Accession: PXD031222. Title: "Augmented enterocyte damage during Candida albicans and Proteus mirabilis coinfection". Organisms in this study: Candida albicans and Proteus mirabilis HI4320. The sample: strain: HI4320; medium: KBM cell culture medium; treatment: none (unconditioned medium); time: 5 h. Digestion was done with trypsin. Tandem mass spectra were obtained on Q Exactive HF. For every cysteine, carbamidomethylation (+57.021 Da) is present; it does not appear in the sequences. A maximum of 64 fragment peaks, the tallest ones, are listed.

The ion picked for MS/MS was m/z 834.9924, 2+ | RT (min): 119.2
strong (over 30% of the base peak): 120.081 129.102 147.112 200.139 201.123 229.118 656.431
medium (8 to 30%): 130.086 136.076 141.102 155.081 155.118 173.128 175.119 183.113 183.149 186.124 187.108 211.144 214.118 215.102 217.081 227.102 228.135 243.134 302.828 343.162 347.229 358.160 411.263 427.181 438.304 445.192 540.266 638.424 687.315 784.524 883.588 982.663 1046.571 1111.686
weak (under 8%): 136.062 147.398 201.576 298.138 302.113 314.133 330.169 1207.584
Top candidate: DLESIEVVKPIVTVK
Probability: 0.99
Other contenders: none found
Monoisotopic mass: 1667.9709 Da; Bond coverage: 9 of 14; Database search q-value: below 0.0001; Source protein: Trigger factor (tig, B4EU52); Residues: 119-133; Species: Proteus mirabilis
Labelled peaks: [(201.123, "a2"), (229.118, "b2"), (147.112, "y1"), (656.431, "y6"), (129.102, "y1-H2O"), (427.181, "b4-H2O"), (130.086, "y1-NH3"), (445.192, "b4"), (883.588, "y8"), (243.134, "internal LE"), (358.160, "b3"), (183.149, "internal PI-CO"), (438.304, "internal VKPI"), (540.266, "b5-H2O"), (784.524, "y7"), (211.144, "internal PI"), (347.229, "y3"), (217.081, "internal ES"), (638.424, "y6-H2O"), (982.663, "y9"), (687.315, "b6"), (330.169, "a3")]